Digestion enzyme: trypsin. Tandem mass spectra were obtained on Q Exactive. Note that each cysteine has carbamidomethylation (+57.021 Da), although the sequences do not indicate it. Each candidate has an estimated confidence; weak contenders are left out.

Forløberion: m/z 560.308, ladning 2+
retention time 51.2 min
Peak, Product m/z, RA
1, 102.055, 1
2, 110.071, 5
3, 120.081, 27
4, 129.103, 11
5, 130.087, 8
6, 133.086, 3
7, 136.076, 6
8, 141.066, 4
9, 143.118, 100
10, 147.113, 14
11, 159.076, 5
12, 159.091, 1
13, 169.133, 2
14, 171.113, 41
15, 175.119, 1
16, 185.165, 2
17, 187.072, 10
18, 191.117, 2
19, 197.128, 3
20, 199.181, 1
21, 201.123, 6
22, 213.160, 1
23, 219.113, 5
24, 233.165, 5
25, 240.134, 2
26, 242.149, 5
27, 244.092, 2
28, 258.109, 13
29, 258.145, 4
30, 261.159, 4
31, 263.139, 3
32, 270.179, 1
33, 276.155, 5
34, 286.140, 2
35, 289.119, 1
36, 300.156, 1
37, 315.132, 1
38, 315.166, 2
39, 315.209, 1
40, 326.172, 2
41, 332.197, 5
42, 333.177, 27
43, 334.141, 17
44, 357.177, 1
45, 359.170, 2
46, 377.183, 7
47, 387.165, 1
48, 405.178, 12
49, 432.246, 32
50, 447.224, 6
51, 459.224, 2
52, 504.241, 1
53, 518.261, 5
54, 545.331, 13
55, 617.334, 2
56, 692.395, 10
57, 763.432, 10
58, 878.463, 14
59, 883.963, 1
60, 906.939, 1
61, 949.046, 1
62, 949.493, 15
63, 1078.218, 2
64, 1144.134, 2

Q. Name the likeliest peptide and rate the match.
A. GLADAFIVGEK (0.99)

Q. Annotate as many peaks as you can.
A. y1 = 147.113, y2 = 276.155, y3 = 333.177, y4 = 432.246, y5 = 545.331, y6 = 692.395, y7 = 763.432, y8 = 878.463, y9 = 949.493, b2 = 171.113, b3 = 242.149, b4 = 357.177, y1-H2O = 129.103, y1-NH3 = 130.087, y2-H2O = 258.145, y3-H2O = 315.166, a2 = 143.118, int AD-CO = 159.076, int IV-CO = 185.165, int AD = 187.072, int AF-CO = 191.117, int IV = 213.160, int AF = 219.113, int FI-CO = 233.165, int ADA = 258.109, int FI = 261.159, int IVG = 270.179, int VGE = 286.140, int LAD = 300.156, int AFI = 332.197, int DAF = 334.141, int ADAF = 405.178, int DAFI = 447.224, imm. E = 102.055, imm. F = 120.081

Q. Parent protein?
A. Glucose-1-phosphate thymidylyltransferase (HMPREF9195_00280, A0AA87NNK2, Treponema medium), residues 85 to 95 (not unique: other genes encoding it, 1).

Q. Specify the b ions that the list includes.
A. b2, b3 and b4.

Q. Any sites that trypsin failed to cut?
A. Count: 0.

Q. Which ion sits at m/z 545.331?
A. Peak m/z 545.331 -> y5: the last 5 residues (IVGEK), charge 1+.